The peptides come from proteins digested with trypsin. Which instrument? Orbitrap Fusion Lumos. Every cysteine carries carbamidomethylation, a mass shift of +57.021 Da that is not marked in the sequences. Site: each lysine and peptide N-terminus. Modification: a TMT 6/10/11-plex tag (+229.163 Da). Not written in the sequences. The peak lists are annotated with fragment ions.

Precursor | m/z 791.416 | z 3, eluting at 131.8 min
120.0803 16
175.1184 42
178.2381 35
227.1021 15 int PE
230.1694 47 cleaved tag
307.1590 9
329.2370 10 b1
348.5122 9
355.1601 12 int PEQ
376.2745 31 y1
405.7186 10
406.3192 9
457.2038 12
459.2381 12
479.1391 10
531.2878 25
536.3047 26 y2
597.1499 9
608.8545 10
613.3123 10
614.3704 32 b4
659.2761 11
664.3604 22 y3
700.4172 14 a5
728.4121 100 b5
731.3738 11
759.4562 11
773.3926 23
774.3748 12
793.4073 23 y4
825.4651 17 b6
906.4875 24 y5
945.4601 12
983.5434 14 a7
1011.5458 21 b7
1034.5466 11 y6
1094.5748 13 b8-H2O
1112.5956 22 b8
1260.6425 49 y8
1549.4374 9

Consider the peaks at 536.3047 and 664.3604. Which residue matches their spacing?
It works out to 128.0557, which fits glutamine (Q) (residue mass 128.0586).

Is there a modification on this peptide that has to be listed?
No, there is none to report.

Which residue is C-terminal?
Lysine, i.e. K.

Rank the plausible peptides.
VIGDNPWTPEQLEQCK - firm

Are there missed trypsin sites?
No site was missed.